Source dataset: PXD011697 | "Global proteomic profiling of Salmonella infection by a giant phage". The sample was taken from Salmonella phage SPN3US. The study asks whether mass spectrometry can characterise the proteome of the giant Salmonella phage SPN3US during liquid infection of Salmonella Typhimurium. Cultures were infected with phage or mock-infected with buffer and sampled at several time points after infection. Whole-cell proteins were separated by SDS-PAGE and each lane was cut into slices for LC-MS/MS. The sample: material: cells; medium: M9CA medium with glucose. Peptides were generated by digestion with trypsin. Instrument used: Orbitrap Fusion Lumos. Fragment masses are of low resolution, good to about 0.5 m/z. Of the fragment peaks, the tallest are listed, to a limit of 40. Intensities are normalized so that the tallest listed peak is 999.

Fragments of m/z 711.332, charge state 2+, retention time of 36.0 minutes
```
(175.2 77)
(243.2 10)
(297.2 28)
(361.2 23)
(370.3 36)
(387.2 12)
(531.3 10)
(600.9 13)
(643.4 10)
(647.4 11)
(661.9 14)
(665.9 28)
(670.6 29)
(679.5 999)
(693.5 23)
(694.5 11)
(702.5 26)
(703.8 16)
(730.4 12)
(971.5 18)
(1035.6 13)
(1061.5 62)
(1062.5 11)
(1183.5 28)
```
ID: GM(+15.99)RPSFSGGAAPDR (high, 90%)
PTMs: oxidation on M2; Elemental formula: C58H92N20O20S; Theoretical neutral mass: 1420.6517 Da; Matched intensity: 17%; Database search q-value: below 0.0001
Fragment ions:
175.2  y1+
387.2  y3+
1061.5  y11+
361.2  b3+
1035.6  b11+
370.3  y3-NH3+
702.5  precursor-H2O++
1062.5  y11+ M+1